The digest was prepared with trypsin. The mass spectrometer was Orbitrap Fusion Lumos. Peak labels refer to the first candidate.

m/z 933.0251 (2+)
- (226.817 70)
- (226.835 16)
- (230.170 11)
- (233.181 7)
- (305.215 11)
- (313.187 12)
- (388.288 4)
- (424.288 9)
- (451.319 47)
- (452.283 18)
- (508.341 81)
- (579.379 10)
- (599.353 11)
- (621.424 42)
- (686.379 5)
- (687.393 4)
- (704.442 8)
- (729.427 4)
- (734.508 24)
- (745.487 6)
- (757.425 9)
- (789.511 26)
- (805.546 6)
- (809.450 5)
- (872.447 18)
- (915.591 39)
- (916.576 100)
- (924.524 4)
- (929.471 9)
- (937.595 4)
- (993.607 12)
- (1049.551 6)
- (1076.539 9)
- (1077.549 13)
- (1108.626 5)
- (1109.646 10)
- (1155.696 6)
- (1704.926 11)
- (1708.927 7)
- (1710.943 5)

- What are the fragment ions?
  305.22 [whole tag] | 424.29 [a1+] | 451.32 [y1+] | 452.28 [b1+] | 579.38 [y2+] | 599.35 [b2+] | 686.38 [b3+] | 729.43 [a4+] | 757.43 [b4+] | 789.51 [y4+] | 872.45 [b5+] | 924.52 [p-NH3++] | 929.47 [b6+] | 993.61 [y6+] | 1076.54 [b7+] | 1108.63 [y7+]

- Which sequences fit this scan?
  (tmtpro)-FFSAN(deam)GFPIQK(tmtpro), 0.99

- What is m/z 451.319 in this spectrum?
  The ion y1+ accounts for m/z 451.319: the last residue (K), charge 1+.